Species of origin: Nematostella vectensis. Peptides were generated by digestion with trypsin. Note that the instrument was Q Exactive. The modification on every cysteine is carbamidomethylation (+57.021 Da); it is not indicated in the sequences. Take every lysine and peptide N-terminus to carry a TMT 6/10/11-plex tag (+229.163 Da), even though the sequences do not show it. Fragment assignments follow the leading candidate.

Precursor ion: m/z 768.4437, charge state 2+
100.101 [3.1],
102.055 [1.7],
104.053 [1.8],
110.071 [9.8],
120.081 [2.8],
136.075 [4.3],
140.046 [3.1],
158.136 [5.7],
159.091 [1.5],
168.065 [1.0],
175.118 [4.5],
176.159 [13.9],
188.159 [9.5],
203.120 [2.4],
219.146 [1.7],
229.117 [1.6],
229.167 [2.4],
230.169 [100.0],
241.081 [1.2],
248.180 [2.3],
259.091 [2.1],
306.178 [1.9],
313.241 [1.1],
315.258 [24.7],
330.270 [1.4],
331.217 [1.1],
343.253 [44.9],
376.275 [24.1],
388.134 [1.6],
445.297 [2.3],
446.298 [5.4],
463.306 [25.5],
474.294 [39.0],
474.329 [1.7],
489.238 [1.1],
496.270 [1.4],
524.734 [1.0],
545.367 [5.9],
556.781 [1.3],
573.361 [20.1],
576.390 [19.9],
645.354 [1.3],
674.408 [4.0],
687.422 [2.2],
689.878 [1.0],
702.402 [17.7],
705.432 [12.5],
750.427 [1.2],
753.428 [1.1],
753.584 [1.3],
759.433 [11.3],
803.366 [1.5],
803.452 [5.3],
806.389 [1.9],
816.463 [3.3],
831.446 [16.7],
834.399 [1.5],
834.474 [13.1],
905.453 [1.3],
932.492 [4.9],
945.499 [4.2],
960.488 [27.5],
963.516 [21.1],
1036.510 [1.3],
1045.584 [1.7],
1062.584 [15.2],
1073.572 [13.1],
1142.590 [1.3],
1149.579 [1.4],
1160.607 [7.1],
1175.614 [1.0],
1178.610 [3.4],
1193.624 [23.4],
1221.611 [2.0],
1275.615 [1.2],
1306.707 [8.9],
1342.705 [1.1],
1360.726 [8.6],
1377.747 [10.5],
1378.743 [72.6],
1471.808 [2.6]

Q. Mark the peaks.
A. y1 +K 376.275 | y2 +S 463.306 | y3 +L 576.390 | y4 +E 705.432 | y5 +E 834.474 | y6 +E 963.516 | y7 +V 1062.584 | y8 +M 1193.624 | b1 +L 343.253 | b2 +M 474.294 | b3 +V 573.361 | b4 +E 702.402 | b5 +E 831.446 | b6 +E 960.488 | b7 +L 1073.572 | b8 +S 1160.607 | y2-H2O 445.297 | y4-H2O 687.422 | y5-H2O 816.463 | y6-H2O 945.499 | y8-H2O 1175.614 | b8-H2O 1142.590 | a1 315.258 | a2 446.298 | a3 545.367 | a4 674.408 | a5 803.452 | a6 932.492 | precursor-H2O^2 759.433 | internal VE 229.117 | internal EE-H2O 241.081 | internal EE 259.091 | internal EEE 388.134 | imm E 102.055 | imm M 104.053 | whole tag 230.169

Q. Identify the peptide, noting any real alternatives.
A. LMVEEELSK (99%)

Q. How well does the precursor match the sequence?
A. Expected m/z 768.4414; deviation +3.0 ppm.

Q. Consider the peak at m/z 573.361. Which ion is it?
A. The peak at m/z 573.361 is the ion b3, which here means the first 3 residues (LMV), charge 1+.